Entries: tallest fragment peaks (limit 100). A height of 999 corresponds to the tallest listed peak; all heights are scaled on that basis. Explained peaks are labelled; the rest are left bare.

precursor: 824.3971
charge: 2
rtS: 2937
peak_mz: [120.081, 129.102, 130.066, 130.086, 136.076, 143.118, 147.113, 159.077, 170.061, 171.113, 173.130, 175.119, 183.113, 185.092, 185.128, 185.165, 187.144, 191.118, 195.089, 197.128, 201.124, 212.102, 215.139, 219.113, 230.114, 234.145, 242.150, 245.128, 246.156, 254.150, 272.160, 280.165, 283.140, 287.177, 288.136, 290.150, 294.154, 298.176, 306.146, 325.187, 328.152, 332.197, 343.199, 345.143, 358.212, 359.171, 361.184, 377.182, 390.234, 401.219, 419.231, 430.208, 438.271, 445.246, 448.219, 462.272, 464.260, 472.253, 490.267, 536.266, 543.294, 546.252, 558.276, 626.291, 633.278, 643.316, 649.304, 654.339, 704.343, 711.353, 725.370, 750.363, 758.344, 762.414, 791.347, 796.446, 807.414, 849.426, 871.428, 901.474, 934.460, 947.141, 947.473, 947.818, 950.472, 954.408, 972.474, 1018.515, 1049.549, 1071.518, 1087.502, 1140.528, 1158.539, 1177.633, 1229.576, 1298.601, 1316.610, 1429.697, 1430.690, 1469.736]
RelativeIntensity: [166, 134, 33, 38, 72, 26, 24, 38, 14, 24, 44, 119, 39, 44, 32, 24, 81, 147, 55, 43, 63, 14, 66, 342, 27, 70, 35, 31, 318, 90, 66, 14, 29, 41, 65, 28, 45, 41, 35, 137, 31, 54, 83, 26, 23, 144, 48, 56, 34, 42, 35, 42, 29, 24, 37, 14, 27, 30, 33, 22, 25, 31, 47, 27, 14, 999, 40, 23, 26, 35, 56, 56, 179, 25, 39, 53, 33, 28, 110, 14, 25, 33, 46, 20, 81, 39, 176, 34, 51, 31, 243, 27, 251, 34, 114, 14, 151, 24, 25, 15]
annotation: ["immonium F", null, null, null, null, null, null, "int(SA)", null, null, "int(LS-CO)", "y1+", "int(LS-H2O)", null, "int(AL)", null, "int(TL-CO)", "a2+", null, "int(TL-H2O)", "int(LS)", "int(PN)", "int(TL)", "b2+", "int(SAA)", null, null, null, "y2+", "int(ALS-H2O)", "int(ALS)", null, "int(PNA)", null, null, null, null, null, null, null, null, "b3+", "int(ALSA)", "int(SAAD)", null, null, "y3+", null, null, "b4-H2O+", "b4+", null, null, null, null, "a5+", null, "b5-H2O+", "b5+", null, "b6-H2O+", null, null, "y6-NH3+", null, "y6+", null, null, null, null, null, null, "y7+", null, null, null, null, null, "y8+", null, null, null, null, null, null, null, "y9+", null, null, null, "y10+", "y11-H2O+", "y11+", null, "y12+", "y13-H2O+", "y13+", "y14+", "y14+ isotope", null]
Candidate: FALSAADTLDPNADAR
Match probability: 90%
Monoisotopic mass: 1646.7900 Da | Precursor error: -6.3 ppm | Intensity explained: 65% | Backbone bonds with an ion: 12 of 15 | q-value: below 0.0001 | Protein: Lipoprotein (FRAAL6195, Q0RCK6) | Organism: Frankia alni | Measured neutral mass: 1646.780 Da | Order not fixed by the main ion series: F1-A2, P11-A13

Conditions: The origin of the sample is Frankia alni ACN14a. Experimental condition: strain: ACN14a. The digesting enzyme was trypsin. Spectra were acquired on Q Exactive.